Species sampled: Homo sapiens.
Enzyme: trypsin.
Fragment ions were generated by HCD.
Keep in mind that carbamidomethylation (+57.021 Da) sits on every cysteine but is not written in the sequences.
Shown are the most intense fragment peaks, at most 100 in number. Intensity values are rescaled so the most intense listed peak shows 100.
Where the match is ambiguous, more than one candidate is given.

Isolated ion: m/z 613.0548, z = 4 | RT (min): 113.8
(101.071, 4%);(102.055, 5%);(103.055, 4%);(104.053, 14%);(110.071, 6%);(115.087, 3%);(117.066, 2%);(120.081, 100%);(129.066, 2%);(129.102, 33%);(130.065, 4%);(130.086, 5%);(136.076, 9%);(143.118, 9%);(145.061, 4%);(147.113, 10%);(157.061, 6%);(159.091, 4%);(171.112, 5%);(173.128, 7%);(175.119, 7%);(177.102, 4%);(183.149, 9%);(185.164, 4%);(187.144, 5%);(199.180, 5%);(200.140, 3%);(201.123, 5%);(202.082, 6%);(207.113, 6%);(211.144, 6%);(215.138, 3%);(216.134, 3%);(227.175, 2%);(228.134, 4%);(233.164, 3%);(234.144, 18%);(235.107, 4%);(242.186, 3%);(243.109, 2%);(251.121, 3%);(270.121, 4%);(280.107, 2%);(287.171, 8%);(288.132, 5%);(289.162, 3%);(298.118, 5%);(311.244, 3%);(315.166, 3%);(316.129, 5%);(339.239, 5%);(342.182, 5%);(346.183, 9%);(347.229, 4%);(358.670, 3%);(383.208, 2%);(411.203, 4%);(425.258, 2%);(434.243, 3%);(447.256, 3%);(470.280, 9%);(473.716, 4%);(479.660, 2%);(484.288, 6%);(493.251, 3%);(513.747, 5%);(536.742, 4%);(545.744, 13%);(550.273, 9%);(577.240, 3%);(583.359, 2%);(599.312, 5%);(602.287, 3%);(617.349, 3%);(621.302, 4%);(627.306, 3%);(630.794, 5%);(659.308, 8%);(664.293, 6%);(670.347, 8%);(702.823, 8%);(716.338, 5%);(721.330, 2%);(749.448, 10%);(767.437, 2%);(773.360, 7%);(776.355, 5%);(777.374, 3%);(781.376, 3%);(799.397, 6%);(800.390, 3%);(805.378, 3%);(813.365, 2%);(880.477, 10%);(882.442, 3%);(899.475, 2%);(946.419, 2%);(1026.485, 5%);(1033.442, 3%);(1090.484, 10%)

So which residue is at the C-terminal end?
K, lysine.

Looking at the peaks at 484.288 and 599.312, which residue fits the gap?
Taking the difference yields 115.024, in agreement with aspartate (D), residue mass 115.027.

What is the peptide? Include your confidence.
EWIKPIMFSGGIGSM(+15.99)EADHISK
How sure: almost certain

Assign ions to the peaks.
a1 = 102.055, immonium M = 104.053, immonium H = 110.071, internal-SG-28 = 117.066, immonium F = 120.081, y1-18 = 129.102, y1-17 = 130.086, internal-GI-28 = 143.118, internal-SG = 145.061, y1 = 147.113, immonium W = 159.091, internal-GI = 171.112, internal-IS-28 = 173.128, internal-PI-28 = 183.149, internal-IS = 201.123, internal-SGG = 202.082, internal-FS-28 = 207.113, internal-PI = 211.144, y2-18 = 216.134, internal-GGI = 228.134, y2 = 234.144, internal-FS = 235.107, internal-IK = 242.186, a2 = 288.132, b2-18 = 298.118, internal-SGGI = 315.166, b2 = 316.129, internal-IKP = 339.239, internal-PIM = 342.182, y3 = 347.229, b3-18 = 411.203, internal-KPIM = 470.280, y8^2 = 473.716, y4 = 484.288, y10-64^2 = 513.747, y10-18^2 = 536.742, y10^2 = 545.744, y5 = 599.312, y11^2 = 602.287, y13-64^2 = 627.306, y12^2 = 630.794, y13^2 = 659.308, y6 = 670.347, y14^2 = 702.823, b6 = 767.437, y15^2 = 776.355, y7-18 = 781.376, y7 = 799.397, b7-18 = 880.477, y8 = 946.419, y10-64 = 1026.485, y9 = 1033.442, y10 = 1090.484

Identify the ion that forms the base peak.
The peak at m/z 120.081 belongs to immonium F, i.e. the immonium ion of phenylalanine.

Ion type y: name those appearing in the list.
y1, y2, y3, y4, y5, y6, y7, y8, y9, y10, y11, y12, y13, y14 and y15.